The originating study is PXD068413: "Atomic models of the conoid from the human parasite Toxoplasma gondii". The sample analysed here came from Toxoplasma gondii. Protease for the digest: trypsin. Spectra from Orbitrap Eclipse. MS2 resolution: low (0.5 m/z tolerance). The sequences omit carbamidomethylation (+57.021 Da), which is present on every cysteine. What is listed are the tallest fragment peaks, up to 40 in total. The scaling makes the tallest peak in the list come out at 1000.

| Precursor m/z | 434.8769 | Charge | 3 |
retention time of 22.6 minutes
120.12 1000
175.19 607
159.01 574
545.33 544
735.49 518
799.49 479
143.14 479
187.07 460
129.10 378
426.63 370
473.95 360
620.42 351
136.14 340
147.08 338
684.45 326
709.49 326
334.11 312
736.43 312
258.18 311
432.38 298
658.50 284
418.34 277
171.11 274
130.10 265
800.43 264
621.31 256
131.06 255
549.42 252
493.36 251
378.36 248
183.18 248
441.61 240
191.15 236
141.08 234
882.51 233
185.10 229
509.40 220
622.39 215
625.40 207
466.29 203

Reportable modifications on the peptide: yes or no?
Yes, specifically oxidation on M8.

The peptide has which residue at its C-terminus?
Lysine, K.

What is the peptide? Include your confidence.
VADAFDAM(+15.99)YRK
Match probability: 99%

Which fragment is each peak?
immonium F (120.12), y6 (799.49), a2 (143.14), y1-H2O (129.10), y7++ (473.95), immonium Y (136.14), y1 (147.08), y5 (684.45), a3 (258.18), b2 (171.11), y6 13C (800.43), y9+++ (378.36), y8++ (509.40), y3 (466.29)

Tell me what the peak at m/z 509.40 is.
The peak at m/z 509.40 belongs to y8++, i.e. the last 8 residues (AFDAMYRK), charge 2+.

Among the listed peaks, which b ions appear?
b2.

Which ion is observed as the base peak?
The peak at m/z 120.12 is the ion immonium F, which here means the immonium ion of phenylalanine.

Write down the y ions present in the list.
y1, y3, y5, y6, y7, y8 and y9.